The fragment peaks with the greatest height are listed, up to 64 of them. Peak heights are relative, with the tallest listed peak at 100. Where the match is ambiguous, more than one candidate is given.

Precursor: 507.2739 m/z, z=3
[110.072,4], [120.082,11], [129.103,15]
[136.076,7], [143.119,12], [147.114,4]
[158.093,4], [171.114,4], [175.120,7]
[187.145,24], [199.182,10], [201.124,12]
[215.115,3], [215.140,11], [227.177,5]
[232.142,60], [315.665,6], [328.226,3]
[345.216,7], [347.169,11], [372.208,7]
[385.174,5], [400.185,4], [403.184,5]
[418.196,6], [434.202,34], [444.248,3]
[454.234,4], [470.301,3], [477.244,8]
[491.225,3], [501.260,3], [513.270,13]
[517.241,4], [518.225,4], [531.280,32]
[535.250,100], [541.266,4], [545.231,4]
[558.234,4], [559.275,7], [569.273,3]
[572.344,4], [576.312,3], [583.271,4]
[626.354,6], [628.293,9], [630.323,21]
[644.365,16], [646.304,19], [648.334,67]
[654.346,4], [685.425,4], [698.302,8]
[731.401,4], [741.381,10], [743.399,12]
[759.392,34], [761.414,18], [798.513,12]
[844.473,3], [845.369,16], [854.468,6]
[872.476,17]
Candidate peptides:
#1 DIKSDSILLTSDGR (confidence 0.99)
Modified residues: none; Error: +7.2 ppm; Bond coverage: 10 of 13; From protein: Serine/threonine-protein kinase PAK 5 (PAK5, Q9P286); Measured neutral mass: 1518.800 Da; Order not shown by the fragments: D1-S4
Fragment assignments:
[110.072,4] (?), [120.082,11] (?), [129.103,15] (?)
[136.076,7] (?), [143.119,12] (?), [147.114,4] (?)
[158.093,4] (y1-NH3), [171.114,4] (?), [175.120,7] (y1)
[187.145,24] (int. LT-CO), [199.182,10] (int. IL-CO), [201.124,12] (a2)
[215.115,3] (y2-NH3), [215.140,11] (int. LT), [227.177,5] (int. IL)
[232.142,60] (y2), [315.665,6] (y6-H2O^2), [328.226,3] (int. LLT)
[345.216,7] (?), [347.169,11] (y3), [372.208,7] (y7-H2O^2)
[385.174,5] (?), [400.185,4] (?), [403.184,5] (int. SDSI)
[418.196,6] (int. KSDS), [434.202,34] (y4), [444.248,3] (b4)
[454.234,4] (?), [470.301,3] (?), [477.244,8] (?)
[491.225,3] (?), [501.260,3] (?), [513.270,13] (?)
[517.241,4] (y5-H2O), [518.225,4] (y5-NH3), [531.280,32] (a5)
[535.250,100] (y5), [541.266,4] (b5-H2O), [545.231,4] (?)
[558.234,4] (?), [559.275,7] (b5), [569.273,3] (?)
[572.344,4] (?), [576.312,3] (?), [583.271,4] (?)
[626.354,6] (?), [628.293,9] (b6-H2O), [630.323,21] (y6-H2O)
[644.365,16] (?), [646.304,19] (b6), [648.334,67] (y6)
[654.346,4] (?), [685.425,4] (?), [698.302,8] (?)
[731.401,4] (a7), [741.381,10] (b7-H2O), [743.399,12] (?)
[759.392,34] (b7), [761.414,18] (y7), [798.513,12] (?)
[844.473,3] (?), [845.369,16] (?), [854.468,6] (b8-H2O)
[872.476,17] (b8)

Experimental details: Species of origin: Homo sapiens. Proteolysis: trypsin. MS2 fragmentation method: HCD.